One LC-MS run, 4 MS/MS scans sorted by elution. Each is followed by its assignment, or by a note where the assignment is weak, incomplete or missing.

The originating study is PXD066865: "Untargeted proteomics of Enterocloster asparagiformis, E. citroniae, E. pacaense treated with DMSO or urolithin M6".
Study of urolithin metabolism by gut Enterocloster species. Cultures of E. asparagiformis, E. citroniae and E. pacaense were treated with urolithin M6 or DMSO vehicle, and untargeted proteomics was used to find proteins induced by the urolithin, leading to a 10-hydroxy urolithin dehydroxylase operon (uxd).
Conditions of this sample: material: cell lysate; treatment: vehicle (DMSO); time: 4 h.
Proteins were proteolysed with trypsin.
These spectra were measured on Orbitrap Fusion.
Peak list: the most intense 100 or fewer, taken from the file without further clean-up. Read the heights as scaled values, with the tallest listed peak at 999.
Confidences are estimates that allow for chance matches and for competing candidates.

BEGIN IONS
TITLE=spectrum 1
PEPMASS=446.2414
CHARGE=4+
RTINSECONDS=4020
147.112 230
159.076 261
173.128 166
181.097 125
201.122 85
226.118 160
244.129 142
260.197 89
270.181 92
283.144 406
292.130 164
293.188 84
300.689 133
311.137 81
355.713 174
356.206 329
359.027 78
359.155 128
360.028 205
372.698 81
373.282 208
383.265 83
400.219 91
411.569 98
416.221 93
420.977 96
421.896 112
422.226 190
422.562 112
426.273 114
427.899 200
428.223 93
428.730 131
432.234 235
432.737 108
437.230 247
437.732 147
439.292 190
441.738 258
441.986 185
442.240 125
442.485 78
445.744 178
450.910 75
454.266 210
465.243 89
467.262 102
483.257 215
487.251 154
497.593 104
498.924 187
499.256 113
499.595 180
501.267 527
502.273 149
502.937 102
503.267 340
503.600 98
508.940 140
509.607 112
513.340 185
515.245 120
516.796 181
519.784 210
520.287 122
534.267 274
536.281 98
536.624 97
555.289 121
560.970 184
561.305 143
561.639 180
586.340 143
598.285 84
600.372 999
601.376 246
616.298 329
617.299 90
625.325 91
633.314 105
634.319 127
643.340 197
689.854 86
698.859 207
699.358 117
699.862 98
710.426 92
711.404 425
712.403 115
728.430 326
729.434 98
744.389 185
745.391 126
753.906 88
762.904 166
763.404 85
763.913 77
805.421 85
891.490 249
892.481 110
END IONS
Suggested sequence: TGVKDDKVYQSGMLLK - likely
Peaks accounted for: 147.112: y1, 159.076: b2, 260.197: y2, 359.155: int. KDD, 372.698: b7 2+, 373.282: y3, 400.219: int. GVKD, 420.977: y15 4+, 422.226: b8 2+, 427.899: y11 3+, 441.738: parent-H2O 4+, 441.986: parent-NH3 4+, 442.240: parent-NH3 4+ iso1, 483.257: b5-H2O, 487.251: int. KDDK, 501.267: b5, 502.273: b5 iso1, 508.940: y13 3+, 519.784: y9 2+, 520.287: y9 2+ iso1, 560.970: y15 3+, 561.305: y15 3+ iso1, 561.639: y15 3+ iso2, 598.285: b6-H2O, 616.298: b6, 617.299: b6 iso1, 689.854: y12-H2O 2+, 698.859: y12 2+, 699.358: y12 2+ iso1, 699.862: y12 2+ iso2, 744.389: b7, 745.391: b7 iso1, 753.906: y13-H2O 2+, 762.904: y13 2+, 763.404: y13 2+ iso1

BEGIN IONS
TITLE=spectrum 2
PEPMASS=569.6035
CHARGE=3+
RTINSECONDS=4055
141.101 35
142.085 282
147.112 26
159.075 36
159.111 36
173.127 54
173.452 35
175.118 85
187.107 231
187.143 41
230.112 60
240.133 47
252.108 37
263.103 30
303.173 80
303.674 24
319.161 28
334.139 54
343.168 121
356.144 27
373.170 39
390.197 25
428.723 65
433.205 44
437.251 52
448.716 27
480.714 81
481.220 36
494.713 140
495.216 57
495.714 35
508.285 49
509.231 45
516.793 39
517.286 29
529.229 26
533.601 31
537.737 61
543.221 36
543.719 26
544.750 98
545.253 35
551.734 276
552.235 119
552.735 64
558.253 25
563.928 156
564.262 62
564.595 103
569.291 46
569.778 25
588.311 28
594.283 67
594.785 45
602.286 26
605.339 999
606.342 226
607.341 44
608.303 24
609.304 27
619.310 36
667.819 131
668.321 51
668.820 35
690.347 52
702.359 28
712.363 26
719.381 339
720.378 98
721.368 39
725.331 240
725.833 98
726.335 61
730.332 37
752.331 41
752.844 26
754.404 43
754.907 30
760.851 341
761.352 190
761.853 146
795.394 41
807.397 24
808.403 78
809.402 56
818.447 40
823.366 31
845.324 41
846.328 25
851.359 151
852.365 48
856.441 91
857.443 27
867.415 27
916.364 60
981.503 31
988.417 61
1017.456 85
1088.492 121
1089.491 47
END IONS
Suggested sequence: K[+58.0055]ADFVAC[+58.0055]HNPAYVR - toss-up
Peaks accounted for: 159.111: a1, 175.118: y1, 240.133: b2-H2O, 252.108: b4-NH3 2+, 263.103: int. DF, 303.173: y5 2+, 303.674: y5 2+ iso1, 334.139: int. ADF, 356.144: b3-NH3, 373.170: b3, 428.723: y7 2+, 433.205: int. ADFV, 437.251: y3, 494.713: b8 2+, 495.216: b8 2+ iso1, 495.714: b8 2+ iso2, 508.285: y4, 509.231: y8 2+, 543.221: b9-NH3 2+, 543.719: b9-NH3 2+ iso1, 544.750: y9 2+, 545.253: y9 2+ iso1, 551.734: b9 2+, 552.235: b9 2+ iso1, 552.735: b9 2+ iso2, 563.928: parent-NH3 3+, 564.262: parent-NH3 3+ iso1, 564.595: parent-NH3 3+ iso2, 588.311: y5-NH3, 594.283: y10 2+, 594.785: y10 2+ iso1, 602.286: b5-NH3, 605.339: y5, 606.342: y5 iso1, 607.341: y5 iso2, 619.310: b5, 667.819: y11 2+, 668.321: y11 2+ iso1, 668.820: y11 2+ iso2, 690.347: b6, 702.359: y6-NH3, 719.381: y6, 725.331: y12 2+, 725.833: y12 2+ iso1, 726.335: y12 2+ iso2, 752.331: y13-NH3 2+, 760.851: y13 2+, 761.352: y13 2+ iso1, 761.853: y13 2+ iso2, 823.366: a7, 851.359: b7, 852.365: b7 iso1, 856.441: y7, 857.443: y7 iso1, 988.417: b8, 1017.456: y8, 1088.492: y9, 1089.491: y9 iso1

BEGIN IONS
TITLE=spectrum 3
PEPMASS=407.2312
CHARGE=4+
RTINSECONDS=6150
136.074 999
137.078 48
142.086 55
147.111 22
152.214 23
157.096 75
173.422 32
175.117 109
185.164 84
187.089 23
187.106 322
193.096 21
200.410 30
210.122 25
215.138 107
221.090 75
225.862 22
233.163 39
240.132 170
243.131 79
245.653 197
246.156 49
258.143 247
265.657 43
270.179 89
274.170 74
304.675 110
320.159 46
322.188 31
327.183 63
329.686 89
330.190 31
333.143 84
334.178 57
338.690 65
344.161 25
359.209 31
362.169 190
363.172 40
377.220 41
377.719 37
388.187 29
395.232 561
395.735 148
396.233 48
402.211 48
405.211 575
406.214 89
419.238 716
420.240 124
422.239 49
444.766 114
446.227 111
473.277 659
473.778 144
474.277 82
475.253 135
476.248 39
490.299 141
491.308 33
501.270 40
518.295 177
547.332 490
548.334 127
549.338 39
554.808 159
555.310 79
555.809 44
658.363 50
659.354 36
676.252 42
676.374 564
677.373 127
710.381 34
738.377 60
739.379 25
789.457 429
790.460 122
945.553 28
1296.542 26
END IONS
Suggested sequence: AK[Carboxymethyl]FIYGVLEKPFR - likely
Peaks accounted for: 136.074: imm(Y), 137.078: imm(Y) iso1, 157.096: int. GV, 175.117: y1, 193.096: int. YG-CO, 210.122: y3 2+, 215.138: int. LE-CO, 221.090: int. YG, 240.132: b2-H2O, 243.131: int. LE, 258.143: b2, 265.657: y4-NH3 2+, 270.179: int. GVL, 274.170: y4 2+, 320.159: int. YGV, 322.188: y2, 329.686: y5-H2O 2+, 330.190: y5-H2O 2+ iso1, 338.690: y5 2+, 377.220: a3, 388.187: b3-NH3, 395.232: y6 2+, 395.735: y6 2+ iso1, 396.233: y6 2+ iso2, 402.211: y3-NH3, 405.211: b3, 406.214: b3 iso1, 419.238: y3, 420.240: y3 iso1, 444.766: y7 2+, 473.277: y8 2+, 473.778: y8 2+ iso1, 474.277: y8 2+ iso2, 490.299: a4, 501.270: b4-NH3, 518.295: b4, 547.332: y4, 548.334: y4 iso1, 549.338: y4 iso2, 554.808: y9 2+, 555.310: y9 2+ iso1, 555.809: y9 2+ iso2, 658.363: y5-H2O, 676.374: y5, 677.373: y5 iso1, 710.381: a6, 738.377: b6, 739.379: b6 iso1, 789.457: y6, 790.460: y6 iso1, 945.553: y8

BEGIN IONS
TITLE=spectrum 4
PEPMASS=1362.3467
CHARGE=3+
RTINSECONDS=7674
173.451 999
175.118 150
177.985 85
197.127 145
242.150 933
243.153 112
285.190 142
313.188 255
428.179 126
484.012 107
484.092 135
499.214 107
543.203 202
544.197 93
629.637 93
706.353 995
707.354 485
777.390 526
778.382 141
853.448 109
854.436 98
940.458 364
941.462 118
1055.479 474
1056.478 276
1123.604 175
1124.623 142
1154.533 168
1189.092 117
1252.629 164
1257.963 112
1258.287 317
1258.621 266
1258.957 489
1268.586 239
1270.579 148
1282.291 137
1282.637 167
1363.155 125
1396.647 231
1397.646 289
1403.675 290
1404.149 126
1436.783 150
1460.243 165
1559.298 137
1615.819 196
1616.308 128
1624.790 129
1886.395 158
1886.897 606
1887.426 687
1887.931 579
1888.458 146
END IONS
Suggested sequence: GAIAPGSDADIVVLRPGVDDVVTAGDQ[Deamidated]VQNVDYAPFEGTR - toss-up; else GAIAPGSDADIVVLRPGVDDVVTAGDQVQNVDYAPFEGTR selected as M+1 - long shot; else GAIAPGSDADIVVLRPGVDDVVTAGDQVQ[Deamidated]NVDYAPFEGTR - long shot
Deamidation and a 13C precursor both add about 1 Da.
Peaks accounted for for the leading candidate: 175.118: y1, 242.150: b3, 243.153: b3 iso1, 285.190: a4, 313.188: b4, 428.179: int. PGSDA, 543.203: int. PGSDAD, 706.353: y6, 707.354: y6 iso1, 777.390: y7, 940.458: y8, 941.462: y8 iso1, 1055.479: y9, 1056.478: y9 iso1, 1154.533: y10, 1268.586: y11, 1396.647: y12, 1397.646: y12 iso1, 1403.675: y26 2+, 1559.298: y29 2+, 1615.819: y30 2+, 1616.308: y30 2+ iso1, 1624.790: y14, 1886.897: y36 2+